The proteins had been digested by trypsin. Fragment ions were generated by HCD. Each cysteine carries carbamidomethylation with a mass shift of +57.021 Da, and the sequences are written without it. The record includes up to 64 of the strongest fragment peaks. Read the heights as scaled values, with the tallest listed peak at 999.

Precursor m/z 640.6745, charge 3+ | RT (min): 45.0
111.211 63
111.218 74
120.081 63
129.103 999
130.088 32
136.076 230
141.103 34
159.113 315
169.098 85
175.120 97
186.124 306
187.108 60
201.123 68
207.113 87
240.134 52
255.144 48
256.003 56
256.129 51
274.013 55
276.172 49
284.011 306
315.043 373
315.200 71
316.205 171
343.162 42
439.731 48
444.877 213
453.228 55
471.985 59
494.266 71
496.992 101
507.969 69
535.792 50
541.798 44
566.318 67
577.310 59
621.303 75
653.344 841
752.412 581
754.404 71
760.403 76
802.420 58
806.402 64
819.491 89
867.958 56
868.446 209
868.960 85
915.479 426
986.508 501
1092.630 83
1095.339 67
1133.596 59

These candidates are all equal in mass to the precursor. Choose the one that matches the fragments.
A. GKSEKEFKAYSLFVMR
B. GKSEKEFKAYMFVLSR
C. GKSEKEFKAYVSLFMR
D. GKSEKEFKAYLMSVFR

Best fit: C
Counting the matched b and y ions gives 7 for A, 7 for B, 10 for C and 7 for D.

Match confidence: firm
What each peak is: 653.344 y5+; 752.412 y6+; 986.508 y8+; 915.479 y7+; 159.113 internal VS-CO; 186.124 b2+; 136.076 immonium Y; 175.120 y1+; 169.098 b2-NH3+; 494.266 b9-H2O++; 201.123 internal SL; 566.318 y4+; 806.402 b7+; 120.081 immonium F; 187.108 internal VS; 867.958 y14++; 453.228 y3+; 256.129 b3-NH3+; 276.172 internal FK; 255.144 b3-H2O+